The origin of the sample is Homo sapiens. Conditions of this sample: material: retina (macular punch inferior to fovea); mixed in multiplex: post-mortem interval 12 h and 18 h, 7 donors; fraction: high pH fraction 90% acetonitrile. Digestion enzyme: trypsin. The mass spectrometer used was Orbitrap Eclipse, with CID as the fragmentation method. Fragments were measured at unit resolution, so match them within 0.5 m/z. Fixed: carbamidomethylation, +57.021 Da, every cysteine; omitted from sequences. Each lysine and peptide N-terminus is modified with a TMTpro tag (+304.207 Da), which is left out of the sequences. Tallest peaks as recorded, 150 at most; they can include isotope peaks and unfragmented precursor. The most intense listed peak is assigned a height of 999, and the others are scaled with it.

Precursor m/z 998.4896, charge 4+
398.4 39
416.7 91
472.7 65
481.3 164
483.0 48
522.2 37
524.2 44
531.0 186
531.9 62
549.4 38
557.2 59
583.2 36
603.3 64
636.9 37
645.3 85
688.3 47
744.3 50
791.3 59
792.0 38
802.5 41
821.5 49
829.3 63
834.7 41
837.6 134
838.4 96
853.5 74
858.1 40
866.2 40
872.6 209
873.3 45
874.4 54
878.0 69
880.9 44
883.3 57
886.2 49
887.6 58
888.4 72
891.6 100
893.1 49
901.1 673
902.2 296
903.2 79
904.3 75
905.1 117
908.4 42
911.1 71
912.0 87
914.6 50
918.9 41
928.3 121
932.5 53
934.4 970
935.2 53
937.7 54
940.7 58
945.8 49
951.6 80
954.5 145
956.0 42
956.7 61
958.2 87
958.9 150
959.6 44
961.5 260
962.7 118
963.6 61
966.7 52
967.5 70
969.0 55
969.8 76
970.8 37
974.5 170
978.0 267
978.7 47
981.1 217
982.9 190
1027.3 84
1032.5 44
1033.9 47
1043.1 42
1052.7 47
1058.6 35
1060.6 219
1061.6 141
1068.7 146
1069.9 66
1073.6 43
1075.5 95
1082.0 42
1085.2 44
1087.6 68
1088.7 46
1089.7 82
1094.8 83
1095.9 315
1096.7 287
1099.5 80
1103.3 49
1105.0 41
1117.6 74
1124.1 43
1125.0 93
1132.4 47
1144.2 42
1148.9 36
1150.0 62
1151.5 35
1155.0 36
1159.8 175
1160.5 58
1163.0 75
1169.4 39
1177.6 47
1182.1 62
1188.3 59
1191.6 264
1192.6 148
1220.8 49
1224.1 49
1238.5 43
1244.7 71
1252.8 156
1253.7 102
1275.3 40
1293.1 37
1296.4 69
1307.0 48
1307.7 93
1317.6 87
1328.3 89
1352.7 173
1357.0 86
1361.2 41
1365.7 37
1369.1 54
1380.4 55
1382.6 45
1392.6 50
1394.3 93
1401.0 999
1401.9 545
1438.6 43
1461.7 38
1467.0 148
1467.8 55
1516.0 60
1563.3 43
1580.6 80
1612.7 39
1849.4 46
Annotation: 901.1 = y16++ | 1159.8 = y20++ | 1252.8 = y21++ | 1401.0 = y24++ | 934.4 = y24+++ | 978.0 = y25+++ | 1580.6 = y27++ | 961.5 = b7 | 481.3 = b7++ | 1060.6 = b8 | 1191.6 = b9 | 837.6 = b13++ | 1095.9 = b17++ | 1125.0 = b18++ | 1317.6 = b21++ | 1307.7 = y22-H2O++ | 531.0 = b8++ or y4 | 962.7 = b7 iso1 | 1061.6 = b8 iso1 | 1192.6 = b9 iso1
Proposed sequence: IAGTNAEVMPAQWEFQIGPCEGISM[Oxidation]GDHLWVAR (0.85)
PTMs: oxidation on M25 | Formula: C170[13C]7H269N45[15N]2O52S3 | Precursor error: +2.6 ppm | Share of listed intensity explained: 37% | Cleavages seen: 9 of 32 | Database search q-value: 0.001 | From protein: Glutamine synthetase (GLUL, P15104) | Position in protein: 190-222 | Organism: Homo sapiens | Observed mass: 3989.929 Da | Order taken from the database: I1-A6, P10-Q12, E14-I17, P19-E21, G22-R33